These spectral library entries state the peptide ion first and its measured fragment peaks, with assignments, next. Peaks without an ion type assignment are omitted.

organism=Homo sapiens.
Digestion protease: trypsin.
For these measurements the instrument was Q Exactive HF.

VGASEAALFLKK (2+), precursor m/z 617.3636
- 120.081 89 [imm. F]
- 129.102 1000 [a2]
- 130.086 177 [y1-NH3]
- 147.112 160 [y1]
- 157.097 443 [b2]
- 228.134 110 [b3]
- 275.209 153 [y2]
- 503.798 141 [y9(2+)]
- 567.828 100 [y11(2+)]
- 719.480 142 [y6]
- 790.522 128 [y7]
- 919.549 97 [y8]
- 1006.587 311 [y9]
- 1134.647 96 [y11]
Conf.: confident, 99%